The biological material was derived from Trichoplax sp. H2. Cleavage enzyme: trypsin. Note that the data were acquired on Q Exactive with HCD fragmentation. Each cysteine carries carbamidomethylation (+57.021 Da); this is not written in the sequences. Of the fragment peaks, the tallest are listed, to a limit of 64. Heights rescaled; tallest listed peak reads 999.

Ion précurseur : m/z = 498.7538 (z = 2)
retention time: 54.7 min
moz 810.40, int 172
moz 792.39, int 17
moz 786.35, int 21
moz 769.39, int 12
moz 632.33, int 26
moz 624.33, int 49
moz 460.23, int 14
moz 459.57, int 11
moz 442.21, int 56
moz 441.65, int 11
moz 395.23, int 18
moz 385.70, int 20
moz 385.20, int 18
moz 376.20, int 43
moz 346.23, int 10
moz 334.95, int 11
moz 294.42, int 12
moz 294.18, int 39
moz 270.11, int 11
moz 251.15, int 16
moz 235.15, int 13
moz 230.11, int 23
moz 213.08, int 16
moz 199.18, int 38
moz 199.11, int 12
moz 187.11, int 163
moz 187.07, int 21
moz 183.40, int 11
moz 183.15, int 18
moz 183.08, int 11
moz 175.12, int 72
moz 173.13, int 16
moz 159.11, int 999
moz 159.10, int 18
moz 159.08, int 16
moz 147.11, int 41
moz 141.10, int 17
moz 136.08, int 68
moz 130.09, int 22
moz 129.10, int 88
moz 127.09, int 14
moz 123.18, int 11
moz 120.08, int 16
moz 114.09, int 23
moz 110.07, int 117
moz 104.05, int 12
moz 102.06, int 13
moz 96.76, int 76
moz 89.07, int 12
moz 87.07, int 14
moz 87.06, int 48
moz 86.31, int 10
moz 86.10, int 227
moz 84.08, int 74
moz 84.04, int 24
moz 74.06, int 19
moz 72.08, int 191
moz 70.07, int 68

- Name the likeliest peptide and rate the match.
  SVGETQTFK
Reliability: 99%

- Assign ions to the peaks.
  imm. V 72.08
imm. T 74.06
imm. E-H2O 84.04
imm. K-NH3 84.08
imm. E 102.06
imm. F 120.08
y1-H2O 129.10
y1-NH3 130.09
y1 147.11
int. GE-CO 159.08
a2 159.11
int. GE 187.07
b2 187.11
int. TQ 230.11
y2 294.18
y3 395.23
y5 624.33
y7-H2O 792.39
y7 810.40

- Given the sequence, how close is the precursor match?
  The deviation from the calculated m/z of 498.7535 is +0.7 ppm.

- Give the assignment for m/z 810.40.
  The signal at m/z 810.40 is annotated y7: the last 7 residues (GETQTFK), charge 1+.